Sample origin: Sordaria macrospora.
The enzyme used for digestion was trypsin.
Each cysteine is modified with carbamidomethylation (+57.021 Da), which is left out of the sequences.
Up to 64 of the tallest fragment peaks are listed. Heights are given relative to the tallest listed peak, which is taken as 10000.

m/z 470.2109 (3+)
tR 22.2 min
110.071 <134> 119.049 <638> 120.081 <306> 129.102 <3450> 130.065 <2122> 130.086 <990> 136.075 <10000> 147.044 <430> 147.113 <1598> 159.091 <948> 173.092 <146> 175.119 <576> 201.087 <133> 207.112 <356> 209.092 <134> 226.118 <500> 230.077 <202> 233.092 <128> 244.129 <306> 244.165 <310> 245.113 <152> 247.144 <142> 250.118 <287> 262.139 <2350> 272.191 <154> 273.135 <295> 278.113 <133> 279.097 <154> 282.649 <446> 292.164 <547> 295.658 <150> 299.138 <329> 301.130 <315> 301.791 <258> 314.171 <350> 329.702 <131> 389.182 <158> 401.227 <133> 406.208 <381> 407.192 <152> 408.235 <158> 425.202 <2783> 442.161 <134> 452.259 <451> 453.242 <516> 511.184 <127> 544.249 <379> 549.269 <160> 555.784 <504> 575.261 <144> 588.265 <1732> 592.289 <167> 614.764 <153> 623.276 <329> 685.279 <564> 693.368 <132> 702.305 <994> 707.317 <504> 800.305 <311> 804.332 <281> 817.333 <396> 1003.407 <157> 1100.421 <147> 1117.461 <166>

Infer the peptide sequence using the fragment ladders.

A neutral mass of 1407.611 Da follows from the precursor at m/z 470.2109 with charge 3+.

y ions, from the C-terminus, starting at water plus a proton (19.018):
y1 147.113: +128.095 = K
y2 262.139: +115.026 = D
y3 425.202: +163.063 = Y
y4 588.265: +163.063 = Y
y5 702.305: +114.040 = N
y6 817.333: +115.028 = D
y7 1003.407: +186.074 = W
y8 1117.461: +114.054 = N
Delta (MH+ - last y): 291.16 = a gap, perhaps K + Y

b series, N-terminal end first, starting from the mass of a proton (1.007):
b2 292.164: +291.157 = a gap, perhaps K + Y
b3 406.208: +114.044 = N
b4 592.289: +186.081 = W
b5 707.317: +115.028 = D

Combined: (291.157 Da)NWDNYYDK. These steps give only the mass of each gap.

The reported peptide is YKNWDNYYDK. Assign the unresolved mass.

- YK: calculated 291.158, observed 291.157
The peptide's calculated mass is 1407.610 Da.

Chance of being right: 0.99
Labelled peaks: 147.113 y1; 262.139 y2; 425.202 y3; 588.265 y4; 702.305 y5; 817.333 y6; 1003.407 y7; 1117.461 y8; 623.276 y9++; 292.164 b2; 406.208 b3; 592.289 b4; 707.317 b5; 129.102 y1-H2O; 130.086 y1-NH3; 244.129 y2-H2O; 245.113 y2-NH3; 407.192 y3-H2O; 685.279 y5-NH3; 800.305 y6-NH3; 1100.421 y8-NH3; 614.764 y9-NH3++; 389.182 b3-NH3; 575.261 b4-NH3; 804.332 b6-NH3; 230.077 internal-DN; 250.118 internal-NY-CO; 273.135 internal-NW-CO; 278.113 internal-NY; 279.097 internal-YD; 301.130 internal-NW; 442.161 internal-YYD; 544.249 internal-KNWD; 136.075 imm Y; 159.091 imm W